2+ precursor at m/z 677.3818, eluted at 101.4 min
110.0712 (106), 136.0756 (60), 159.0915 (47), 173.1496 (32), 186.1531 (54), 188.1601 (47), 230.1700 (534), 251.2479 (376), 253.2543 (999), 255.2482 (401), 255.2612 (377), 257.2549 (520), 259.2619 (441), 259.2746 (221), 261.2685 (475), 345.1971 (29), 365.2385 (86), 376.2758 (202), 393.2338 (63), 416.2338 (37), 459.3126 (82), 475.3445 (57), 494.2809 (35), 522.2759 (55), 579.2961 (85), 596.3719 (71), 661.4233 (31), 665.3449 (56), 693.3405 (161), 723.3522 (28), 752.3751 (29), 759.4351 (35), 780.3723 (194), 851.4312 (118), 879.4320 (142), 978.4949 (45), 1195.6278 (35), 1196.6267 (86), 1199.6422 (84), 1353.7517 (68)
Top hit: (+229.16)-YEGNWVK(+229.16) (prob. 0.99)
PTMs: a TMT 6/10/11-plex tag on the N-terminus and a TMT 6/10/11-plex tag on K7; Monoisotopic mass: 1352.7494 Da; Precursor error: -0.3 ppm; Residues the ladder does not order: none
Annotation: 376.28 = y1, 475.34 = y2, 661.42 = y3, 393.23 = b1, 522.28 = b2, 579.30 = b3, 693.34 = b4, 978.49 = b6, 365.24 = a1, 494.28 = a2, 665.34 = a4, 1353.75 = p, 136.08 = immonium Y, 159.09 = immonium W, 230.17 = intact tag

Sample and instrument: The origin of the sample is Mytilus galloprovincialis. Sample conditions: material: oocytes; multiplexed conditions: seawater control, DMSO 1.5 M, ethylene glycol 1.5 M, each cryoprotectant with flash freezing or monitored slow freezing; fraction: 5. The protease used was trypsin. The instrument was LTQ Orbitrap Elite.